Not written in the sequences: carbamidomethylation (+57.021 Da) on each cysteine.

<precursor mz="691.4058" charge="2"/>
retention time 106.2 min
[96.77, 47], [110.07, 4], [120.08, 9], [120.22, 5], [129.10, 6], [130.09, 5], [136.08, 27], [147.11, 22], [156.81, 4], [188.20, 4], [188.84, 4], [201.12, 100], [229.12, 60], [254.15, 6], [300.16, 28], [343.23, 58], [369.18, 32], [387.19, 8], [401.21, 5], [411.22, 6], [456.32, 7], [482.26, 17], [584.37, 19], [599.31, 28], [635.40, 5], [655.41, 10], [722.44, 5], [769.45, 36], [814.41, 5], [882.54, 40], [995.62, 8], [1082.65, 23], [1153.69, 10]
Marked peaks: y1 147.11, y3 343.23, y4 456.32, y6 584.37, y7 655.41, y8 769.45, y9 882.54, y10 995.62, y11 1082.65, y12 1153.69, b2 229.12, b3 300.16, b4 387.19, y1-18 129.10, y1-17 130.09, b4-18 369.18, b5-18 482.26, a2 201.12
Hits:
- DLASILNAGALPVK, probability 99%
Elemental formula: C62H108N16O19 | Precursor mass error: -0.4 ppm | Backbone bonds with an ion: 10 of 13 | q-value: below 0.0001 | From protein: Protein translocase subunit SecDF (secDF, O32047) | Position in protein: 224-237 | Protein's organism: Bacillus subtilis | Precursor neutral mass: 1380.797 Da

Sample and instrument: Species in the dataset: Escherichia coli and Bacillus subtilis subsp. subtilis 6051-HGW. For digestion, trypsin was used. Fragment spectra were generated by HCD and measured on Q Exactive Plus.